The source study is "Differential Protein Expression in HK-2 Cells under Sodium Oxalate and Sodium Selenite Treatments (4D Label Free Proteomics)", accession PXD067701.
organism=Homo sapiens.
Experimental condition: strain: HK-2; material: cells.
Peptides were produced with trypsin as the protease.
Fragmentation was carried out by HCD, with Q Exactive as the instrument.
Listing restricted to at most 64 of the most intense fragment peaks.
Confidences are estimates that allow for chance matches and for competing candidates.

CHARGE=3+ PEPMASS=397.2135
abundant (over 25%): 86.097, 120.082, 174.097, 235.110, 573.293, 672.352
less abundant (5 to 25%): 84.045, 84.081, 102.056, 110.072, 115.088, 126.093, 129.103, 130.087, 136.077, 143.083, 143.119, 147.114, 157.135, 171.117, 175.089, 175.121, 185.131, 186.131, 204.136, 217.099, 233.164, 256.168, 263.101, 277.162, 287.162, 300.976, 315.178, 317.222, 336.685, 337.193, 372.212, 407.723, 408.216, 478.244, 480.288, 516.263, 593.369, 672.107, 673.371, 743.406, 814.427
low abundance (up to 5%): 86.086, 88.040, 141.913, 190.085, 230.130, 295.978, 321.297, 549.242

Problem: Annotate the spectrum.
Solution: 175.121 is y1 +R, 230.130 is y3^2+ +HF, 516.263 is y4 +G, 573.293 is y5 +G, 672.352 is y6 +V, 336.685 is y6^2+, 743.406 is y7 +A, 814.427 is y8 +A, 407.723 is y8^2+, 263.101 is b2 +DF, 88.040 is a1, 235.110 is a2, 115.088 is int AA-28, 143.083 is int AA, 157.135 is int LA-28, 185.131 is int LA, 256.168 is int LAA, 86.097 is immonium L/I, 110.072 is immonium H, 120.082 is immonium F

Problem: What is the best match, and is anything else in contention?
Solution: DFLAAVGGHFR [very strong]

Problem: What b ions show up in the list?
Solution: b2.